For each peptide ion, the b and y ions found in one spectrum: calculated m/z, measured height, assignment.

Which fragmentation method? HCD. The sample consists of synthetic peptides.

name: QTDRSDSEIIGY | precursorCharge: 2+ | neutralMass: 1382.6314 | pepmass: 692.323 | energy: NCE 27
MZ,norm. int.,assignment
182.081,220,y1
239.103,300,y2
352.187,150,y3
460.191,280,b8²⁺
516.733,150,b9²⁺
573.275,20,b10²⁺
601.786,20,b11²⁺
703.301,50,b6
790.333,20,b7
919.375,840,b8
1032.459,1000,b9
1145.543,240,b10
1202.565,70,b11

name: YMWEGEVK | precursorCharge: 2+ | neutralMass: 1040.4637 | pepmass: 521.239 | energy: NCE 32
MZ,norm. int.,assignment
147.113,60,y1
246.181,150,y2
295.111,90,b2
374.187,10,y6²⁺
375.224,10,y3
432.245,250,y4
561.288,240,y5
747.367,1000,y6
878.408,260,y7

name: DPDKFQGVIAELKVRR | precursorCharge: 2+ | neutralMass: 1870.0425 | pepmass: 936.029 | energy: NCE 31
MZ,norm. int.,assignment
175.119,90,y1
328.114,10,b3
456.209,20,b4
603.277,20,b5
671.468,20,y5
708.428,20,y12²⁺
772.475,290,y13²⁺
829.989,60,y14²⁺
871.547,10,y7
878.515,1000,y15²⁺
984.631,20,y8
1140.721,20,y10
1415.848,10,y12

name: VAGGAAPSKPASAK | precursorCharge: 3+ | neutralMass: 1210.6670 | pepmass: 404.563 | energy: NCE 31
MZ,norm. int.,assignment
147.113,90,y1
171.113,230,b2
218.150,50,y2
305.182,60,y3
376.219,30,y4
393.229,530,y8²⁺
428.748,170,y9²⁺
464.267,20,y10²⁺
473.272,570,y5
492.777,60,y11²⁺
521.288,150,y12²⁺
556.807,80,y13²⁺
601.367,100,y6
688.399,180,y7
785.452,1000,y8
856.489,110,y9
927.526,10,y10
984.547,10,y11